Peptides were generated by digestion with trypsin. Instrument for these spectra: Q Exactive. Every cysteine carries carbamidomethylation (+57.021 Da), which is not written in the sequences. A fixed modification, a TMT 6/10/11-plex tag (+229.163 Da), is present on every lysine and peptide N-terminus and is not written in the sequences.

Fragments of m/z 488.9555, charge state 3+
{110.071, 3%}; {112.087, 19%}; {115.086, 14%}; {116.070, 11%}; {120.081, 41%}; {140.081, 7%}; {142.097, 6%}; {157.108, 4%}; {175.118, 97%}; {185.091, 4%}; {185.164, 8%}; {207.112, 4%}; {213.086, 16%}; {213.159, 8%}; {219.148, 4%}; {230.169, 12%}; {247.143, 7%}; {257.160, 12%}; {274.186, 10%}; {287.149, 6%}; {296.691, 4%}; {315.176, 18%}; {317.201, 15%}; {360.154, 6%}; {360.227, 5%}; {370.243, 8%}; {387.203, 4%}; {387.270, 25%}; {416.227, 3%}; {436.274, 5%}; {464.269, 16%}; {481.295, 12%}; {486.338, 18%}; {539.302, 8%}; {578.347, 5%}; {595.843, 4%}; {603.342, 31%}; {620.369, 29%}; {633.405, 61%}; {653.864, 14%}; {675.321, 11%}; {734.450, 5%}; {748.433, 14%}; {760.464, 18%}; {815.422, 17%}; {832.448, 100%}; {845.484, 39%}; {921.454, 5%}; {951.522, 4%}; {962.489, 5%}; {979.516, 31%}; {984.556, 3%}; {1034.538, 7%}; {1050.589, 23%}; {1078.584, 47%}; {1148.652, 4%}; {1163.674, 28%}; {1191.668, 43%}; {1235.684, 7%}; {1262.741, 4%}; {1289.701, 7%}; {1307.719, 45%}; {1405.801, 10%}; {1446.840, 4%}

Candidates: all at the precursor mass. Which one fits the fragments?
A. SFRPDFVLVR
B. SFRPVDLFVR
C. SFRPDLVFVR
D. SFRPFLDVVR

A fits best.

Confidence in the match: almost certain, 99%
Marked peaks: y1 +R at 175.12, y2 +V at 274.19, y3 +L at 387.27, y4 +V at 486.34, y5 +F at 633.41, y6 +D at 748.43, y7 +P at 845.48, y9 +FR at 1148.65, b1 +S at 317.20, b2 +F at 464.27, b3 +R at 620.37, b5 +PD at 832.45, b6 +F at 979.52, b7 +V at 1078.58, b8 +L at 1191.67, y1-18 at 157.11, y2-17 at 257.16, y3-17 at 370.24, y8-17 at 984.56, b3-17 at 603.34, b5-17 at 815.42, b6-17 at 962.49, a2 at 436.27, a6 at 951.52, a7 at 1050.59, a8 at 1163.67, internal PD-28 at 185.09, internal VL-28 at 185.16, internal PD at 213.09, internal VL at 213.16, internal FV-28 at 219.15, internal FV at 247.14, internal PDF at 360.15, internal FVL at 360.23, immonium R-17 at 112.09, immonium F at 120.08, intact tag at 230.17